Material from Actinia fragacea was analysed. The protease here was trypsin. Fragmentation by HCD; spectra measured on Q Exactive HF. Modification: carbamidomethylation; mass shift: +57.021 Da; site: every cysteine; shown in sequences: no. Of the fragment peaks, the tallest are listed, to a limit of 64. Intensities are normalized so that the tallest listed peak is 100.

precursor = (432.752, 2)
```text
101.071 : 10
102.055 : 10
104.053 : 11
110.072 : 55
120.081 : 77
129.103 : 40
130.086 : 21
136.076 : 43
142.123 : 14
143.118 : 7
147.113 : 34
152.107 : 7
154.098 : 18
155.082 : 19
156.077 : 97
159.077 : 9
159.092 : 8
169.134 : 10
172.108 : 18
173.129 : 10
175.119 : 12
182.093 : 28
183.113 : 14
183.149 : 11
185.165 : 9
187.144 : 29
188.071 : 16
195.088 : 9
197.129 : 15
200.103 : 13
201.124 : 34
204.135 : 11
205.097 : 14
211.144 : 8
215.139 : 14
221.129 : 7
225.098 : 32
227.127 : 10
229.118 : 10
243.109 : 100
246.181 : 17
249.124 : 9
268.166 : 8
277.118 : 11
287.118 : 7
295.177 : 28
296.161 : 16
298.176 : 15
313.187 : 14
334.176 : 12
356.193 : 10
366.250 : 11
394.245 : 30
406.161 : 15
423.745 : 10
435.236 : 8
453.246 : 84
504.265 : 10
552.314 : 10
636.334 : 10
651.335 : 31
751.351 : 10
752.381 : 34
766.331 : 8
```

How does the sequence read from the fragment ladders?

Neutral precursor mass: 863.489 Da, from m/z 432.752 at charge 2+.

y series, read from the C-terminus, starting from water plus a proton (19.018):
y1 156.077: +137.059 = H
y2 243.109: +87.032 = S
y3 356.193: +113.084 = L/I
y4 453.246: +97.053 = P
y5 552.314: +99.068 = V
Taking the last y ion from MH+ leaves 312.18 = perhaps R + R

b ladder from the N-terminus, baseline proton = 1.007:
b2 200.103: +199.096 = a gap that fits A + Q (order open)
b3 313.187: +113.084 = L/I

Putting the steps together: [gap 199.096]LVPLSH. This is not a full sequence. Mass does not tell L from I, so L stands for either.

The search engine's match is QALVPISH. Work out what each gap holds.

199.096 = QA (calculated 199.096)
The whole peptide comes to 863.487 Da, against 863.489 measured.

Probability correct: 99%
Ion assignments:
y(1) 156.077
y(2) 243.109
y(3) 356.193
y(4) 453.246
y(4)²⁺ 227.127
y(5) 552.314
b(2) 200.103
b(3) 313.187
y(2)-H2O 225.098
y(4)-H2O 435.236
b(2)-H2O 182.093
b(3)-H2O 295.177
b(3)-NH3 296.161
b(4)-H2O 394.245
a(1) 101.071
a(2) 172.108
prec-H2O²⁺ 423.745
int(VP-CO) 169.134
int(IS-CO) 173.129
int(IS-H2O) 183.113
int(PI-CO) 183.149
int(VP) 197.129
int(IS) 201.124
int(PI) 211.144
int(PIS) 298.176
H immonium 110.072